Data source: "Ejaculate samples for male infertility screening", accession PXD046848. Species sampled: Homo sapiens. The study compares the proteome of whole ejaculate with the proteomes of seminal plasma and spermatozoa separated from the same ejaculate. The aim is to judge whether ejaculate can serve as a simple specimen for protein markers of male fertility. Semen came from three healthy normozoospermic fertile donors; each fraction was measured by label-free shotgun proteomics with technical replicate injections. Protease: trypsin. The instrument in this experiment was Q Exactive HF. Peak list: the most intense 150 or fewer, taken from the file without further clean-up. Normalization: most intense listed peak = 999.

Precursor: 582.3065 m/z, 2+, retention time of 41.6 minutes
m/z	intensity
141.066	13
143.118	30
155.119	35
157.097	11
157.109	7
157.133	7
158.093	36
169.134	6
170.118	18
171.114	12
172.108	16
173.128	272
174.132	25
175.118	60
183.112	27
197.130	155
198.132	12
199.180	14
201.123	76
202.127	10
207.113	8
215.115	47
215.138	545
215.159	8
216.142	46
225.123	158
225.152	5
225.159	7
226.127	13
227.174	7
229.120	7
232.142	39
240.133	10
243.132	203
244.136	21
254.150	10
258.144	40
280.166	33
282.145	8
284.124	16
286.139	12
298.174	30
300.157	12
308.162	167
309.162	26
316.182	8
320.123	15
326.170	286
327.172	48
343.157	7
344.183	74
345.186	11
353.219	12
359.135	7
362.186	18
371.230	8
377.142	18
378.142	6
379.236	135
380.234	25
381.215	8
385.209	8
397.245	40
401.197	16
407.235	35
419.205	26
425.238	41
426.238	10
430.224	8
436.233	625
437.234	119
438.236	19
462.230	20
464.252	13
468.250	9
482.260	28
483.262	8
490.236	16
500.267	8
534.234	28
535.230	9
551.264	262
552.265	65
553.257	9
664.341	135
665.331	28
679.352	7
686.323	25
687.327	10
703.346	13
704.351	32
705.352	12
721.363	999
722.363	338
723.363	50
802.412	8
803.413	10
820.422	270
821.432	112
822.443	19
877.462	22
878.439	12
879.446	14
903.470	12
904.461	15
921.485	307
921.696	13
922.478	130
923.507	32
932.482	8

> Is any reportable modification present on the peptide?
Yes, the peptide bears deamidation on N7.

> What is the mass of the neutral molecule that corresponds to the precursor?
Mass (neutral) 1162.598 Da, computed as (m/z − 1.00728) × 2.

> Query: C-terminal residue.
It is arginine (R).

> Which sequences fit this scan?
  ELTVGIN[Deamidated]GFGR: secure

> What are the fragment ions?
143.12	GI-CO internal
157.10	VG internal
157.11	y1-H2O
158.09	y1-NH3
171.11	GI internal
173.13	TV-CO internal
174.13	TV-CO internal 13C
175.12	y1
183.11	TV-H2O internal
201.12	TV internal
202.13	TV internal 13C
215.12	y2-NH3
215.14	a2
216.14	a2 13C
225.12	b2-H2O
226.13	b2-H2O 13C
229.12	IN[Deamidated] internal
232.14	y2
240.13	TVG-H2O internal
243.13	b2
244.14	b2 13C
258.14	TVG internal
286.14	GIN[Deamidated] internal
316.18	a3
320.12	N[Deamidated]GF internal
326.17	b3-H2O
327.17	b3-H2O 13C
344.18	b3
345.19	b3 13C
362.19	y3-NH3
371.23	LTVG internal
385.21	VGIN[Deamidated] internal
419.21	y4-NH3
425.24	b4-H2O
426.24	b4-H2O 13C
436.23	y4
437.23	y4 13C
438.24	y4 13C2
482.26	b5-H2O
483.26	b5-H2O 13C
500.27	b5
534.23	y5-NH3
551.26	y5
552.27	y5 13C
664.34	y6
704.35	y7-NH3
705.35	y7-NH3 13C
721.36	y7
722.36	y7 13C
723.36	y7 13C2
803.41	y8-NH3
820.42	y8
821.43	y8 13C
822.44	y8 13C2
903.47	y9-H2O
904.46	y9-NH3
921.49	y9
932.48	b9